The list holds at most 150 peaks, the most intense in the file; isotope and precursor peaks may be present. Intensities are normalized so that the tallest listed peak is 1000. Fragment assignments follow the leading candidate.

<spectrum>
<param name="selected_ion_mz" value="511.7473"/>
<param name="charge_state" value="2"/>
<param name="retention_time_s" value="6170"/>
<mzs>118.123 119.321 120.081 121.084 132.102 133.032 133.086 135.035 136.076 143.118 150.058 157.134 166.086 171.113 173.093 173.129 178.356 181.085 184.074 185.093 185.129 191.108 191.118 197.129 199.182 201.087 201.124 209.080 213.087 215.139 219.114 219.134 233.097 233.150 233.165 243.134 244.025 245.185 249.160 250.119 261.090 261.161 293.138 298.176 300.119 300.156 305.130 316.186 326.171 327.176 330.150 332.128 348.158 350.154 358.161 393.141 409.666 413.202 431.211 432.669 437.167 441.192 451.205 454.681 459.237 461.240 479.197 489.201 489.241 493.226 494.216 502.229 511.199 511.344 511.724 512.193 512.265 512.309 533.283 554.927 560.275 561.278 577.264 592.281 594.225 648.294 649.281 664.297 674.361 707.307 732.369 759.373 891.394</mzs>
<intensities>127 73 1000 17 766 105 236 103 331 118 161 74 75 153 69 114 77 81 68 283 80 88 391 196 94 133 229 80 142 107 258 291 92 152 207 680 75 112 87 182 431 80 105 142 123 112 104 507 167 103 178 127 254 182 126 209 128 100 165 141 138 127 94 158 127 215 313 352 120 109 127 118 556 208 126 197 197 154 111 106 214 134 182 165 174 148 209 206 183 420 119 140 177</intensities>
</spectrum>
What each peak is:
132.102 → y1 +L
219.134 → y2 +S
316.186 → y3 +P
431.211 → y4 +D
219.114 → b2 +FA
350.154 → b3 +M
479.197 → b4 +E
592.281 → b5 +I
707.307 → b6 +D
891.394 → b8 +PS
201.124 → y2-H2O
298.176 → y3-H2O
413.202 → y4-H2O
191.118 → a2
451.205 → a4
300.119 → internal DPS
326.171 → internal IDP
332.128 → internal AME
358.161 → internal EID
489.201 → internal MEID
120.081 → imm F
121.084 → imm F isotope
Top candidate: FAMEIDPSL, probability 0.99
Modifications: none
Formula: C46H71N9O15S
Calculated monoisotopic mass: 1021.4790 Da
Error: +1.0 ppm
Explained intensity: 35%
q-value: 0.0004
Protein: ATPase GET3 (GET3, O43681)
Precursor neutral mass: 1021.480 Da

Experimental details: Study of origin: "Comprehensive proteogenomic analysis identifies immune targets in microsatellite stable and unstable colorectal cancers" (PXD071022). The origin of the sample is Homo sapiens. Conditions of this sample: material: primary tumor tissue (rectum); clinical group: rectum adenocarcinoma; extract: HLA class I peptides (W6/32 immunoprecipitation). Take into account that no protease digestion was applied to these peptides. The instrument used was Orbitrap Ascend.